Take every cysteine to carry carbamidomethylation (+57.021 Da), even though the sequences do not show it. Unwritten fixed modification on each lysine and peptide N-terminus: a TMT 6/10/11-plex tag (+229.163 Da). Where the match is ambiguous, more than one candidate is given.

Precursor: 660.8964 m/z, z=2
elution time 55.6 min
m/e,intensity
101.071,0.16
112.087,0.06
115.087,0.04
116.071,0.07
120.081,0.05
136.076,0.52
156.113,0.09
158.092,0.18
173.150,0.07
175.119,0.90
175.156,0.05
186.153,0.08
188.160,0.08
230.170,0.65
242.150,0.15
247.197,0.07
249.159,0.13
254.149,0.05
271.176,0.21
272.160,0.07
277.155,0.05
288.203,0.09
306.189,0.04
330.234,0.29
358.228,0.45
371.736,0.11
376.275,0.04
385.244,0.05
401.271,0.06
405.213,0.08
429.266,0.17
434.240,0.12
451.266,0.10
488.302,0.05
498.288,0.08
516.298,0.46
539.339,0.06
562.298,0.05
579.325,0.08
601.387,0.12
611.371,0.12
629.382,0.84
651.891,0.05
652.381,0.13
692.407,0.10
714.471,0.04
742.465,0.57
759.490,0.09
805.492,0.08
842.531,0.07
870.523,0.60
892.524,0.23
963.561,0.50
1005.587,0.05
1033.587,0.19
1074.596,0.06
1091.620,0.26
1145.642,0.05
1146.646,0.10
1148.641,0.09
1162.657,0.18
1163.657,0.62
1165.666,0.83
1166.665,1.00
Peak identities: 175.119 y1+ +R, 288.203 y2+ +L, 451.266 y3+ +Y, 579.325 y4+ +Q, 692.407 y5+ +L, 805.492 y6+ +I, 892.524 y7+ +S, 963.561 y8+ +A, 358.228 b1+ +Q, 429.266 b2+ +A, 516.298 b3+ +S, 629.382 b4+ +I, 742.465 b5+ +L, 870.523 b6+ +Q, 1033.587 b7+ +Y, 158.092 y1-NH3+, 271.176 y2-NH3+, 434.240 y3-NH3+, 562.298 y4-NH3+, 498.288 b3-H2O+, 611.371 b4-H2O+, 330.234 a1+, 401.271 a2+, 488.302 a3+, 601.387 a4+, 714.471 a5+, 842.531 a6+, 1005.587 a7+, 651.891 precursor-H2O++, 652.381 precursor-NH3++, 242.150 LQ internal, 249.159 YL-CO internal, 254.149 ASI-H2O internal, 272.160 ASI internal, 277.155 YL internal, 385.244 ASIL internal, 405.213 LQY internal, 101.071 Q immonium, 112.087 R-NH3 immonium, 136.076 Y immonium, 230.170 tag ion
Call: QASILQYLR, probability 99%
Modified residues: only the fixed ones
Calculated mass: 1319.7764 Da
Precursor mass error: +1.4 ppm
Share of listed intensity explained: 68%
Bond coverage: 8 of 8
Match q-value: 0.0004
Protein: Coagulation factor IX (F9, P16296)
Location: 366-374
Protein's organism: Rattus norvegicus

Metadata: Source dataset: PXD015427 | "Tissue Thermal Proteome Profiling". The sample originates from Rattus norvegicus. The proteins had been digested by trypsin. MS instrument: Q Exactive | fragmentation: HCD.